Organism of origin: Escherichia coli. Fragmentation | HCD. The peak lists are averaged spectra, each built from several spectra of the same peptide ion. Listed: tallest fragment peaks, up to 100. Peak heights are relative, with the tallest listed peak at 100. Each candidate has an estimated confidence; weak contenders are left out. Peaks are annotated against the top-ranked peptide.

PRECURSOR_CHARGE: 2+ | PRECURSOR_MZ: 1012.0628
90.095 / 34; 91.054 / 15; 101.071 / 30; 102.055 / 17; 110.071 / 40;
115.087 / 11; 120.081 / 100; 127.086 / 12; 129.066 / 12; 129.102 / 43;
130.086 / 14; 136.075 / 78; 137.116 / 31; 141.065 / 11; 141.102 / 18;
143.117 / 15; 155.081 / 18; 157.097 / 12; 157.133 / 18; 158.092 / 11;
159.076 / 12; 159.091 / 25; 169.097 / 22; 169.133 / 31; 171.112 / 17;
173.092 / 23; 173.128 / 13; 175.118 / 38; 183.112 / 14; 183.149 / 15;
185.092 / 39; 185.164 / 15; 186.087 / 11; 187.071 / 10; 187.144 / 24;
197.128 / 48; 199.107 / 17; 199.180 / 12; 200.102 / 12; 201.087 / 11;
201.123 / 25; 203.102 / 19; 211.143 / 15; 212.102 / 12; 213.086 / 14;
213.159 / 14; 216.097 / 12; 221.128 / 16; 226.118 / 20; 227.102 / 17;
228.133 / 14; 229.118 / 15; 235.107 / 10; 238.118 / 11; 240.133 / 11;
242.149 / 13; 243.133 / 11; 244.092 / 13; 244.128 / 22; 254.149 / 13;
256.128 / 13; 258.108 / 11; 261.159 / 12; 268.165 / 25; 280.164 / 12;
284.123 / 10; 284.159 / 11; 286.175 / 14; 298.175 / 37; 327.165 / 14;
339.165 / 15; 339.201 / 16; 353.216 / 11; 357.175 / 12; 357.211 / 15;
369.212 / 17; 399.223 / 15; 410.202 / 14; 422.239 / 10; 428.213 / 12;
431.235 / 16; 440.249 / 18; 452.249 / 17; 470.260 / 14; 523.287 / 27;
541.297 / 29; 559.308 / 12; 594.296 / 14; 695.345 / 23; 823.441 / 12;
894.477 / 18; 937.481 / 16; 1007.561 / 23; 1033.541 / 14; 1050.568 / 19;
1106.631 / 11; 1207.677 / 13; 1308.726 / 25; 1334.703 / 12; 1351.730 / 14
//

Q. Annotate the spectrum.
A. 175.118 is y1+ +R; 431.235 is y5+; 594.296 is y6+ +Y; 695.345 is y7+ +T; 823.441 is y8+ +K; 894.477 is y9+ +A; 1007.561 is y10+ +L; 1106.631 is y11+ +V; 1207.677 is y12+ +T; 1308.726 is y13+ +T; 203.102 is b2+ +TT; 158.092 is y1-NH3+; 185.092 is b2-H2O+; 298.175 is b3-H2O+; 186.087 is internal GGA; 200.102 is internal GAA; 268.165 is internal AIT-H2O; 286.175 is internal AIT; 357.211 is internal AAIT; 136.075 is imm Y

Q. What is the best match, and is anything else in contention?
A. TTLT(carb)AAITTVLAKTYGGAAR (prob. 99%)

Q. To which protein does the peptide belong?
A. Elongation factor Tu 2 (tufB, P0CE48), residues 26 to 45 (shared; other genes: 1).

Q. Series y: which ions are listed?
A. y1, y5, y6, y7, y8, y9, y10, y11, y12 and y13.